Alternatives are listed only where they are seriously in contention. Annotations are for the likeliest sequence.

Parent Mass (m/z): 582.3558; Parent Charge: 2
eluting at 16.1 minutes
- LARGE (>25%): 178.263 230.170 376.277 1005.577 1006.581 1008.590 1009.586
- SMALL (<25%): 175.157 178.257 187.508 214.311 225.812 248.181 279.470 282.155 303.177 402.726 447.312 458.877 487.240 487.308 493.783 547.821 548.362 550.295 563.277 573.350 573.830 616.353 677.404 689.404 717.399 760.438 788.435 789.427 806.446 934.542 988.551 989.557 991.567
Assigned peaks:
- 230.170: whole tag
- 376.277: y1
- 548.362: y3
- 788.435: b6
- 717.399: b5
- 447.312: y2
- 573.350: parent-H2O++
- 689.404: a5
- 760.438: a6
- 616.353: b4
Call: (+229.16)-TVEGTAK(+229.16), 30%; or (+229.16)-TVGETAK(+229.16), 25%; or (+229.16)-TSGLEAK(+229.16), 10%

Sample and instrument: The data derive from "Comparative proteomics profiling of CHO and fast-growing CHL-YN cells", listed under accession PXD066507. Species of origin: Cricetulus griseus. The study compares the proteomes of antibody-producing Chinese hamster lung (CHL-YN) cells, antibody-producing CHO-K1 cells and Chinese hamster lung tissue. The aim is to find which features of the fast-growing CHL-YN host come from the tissue and which are unique to the cell line. Biological triplicates of each group were TMT10plex-labelled, pooled and fractionated into 24 fractions, so each run holds all groups. The proteins underwent trypsin digestion. The spectra come from Orbitrap Fusion Lumos, and fragmentation was by HCD.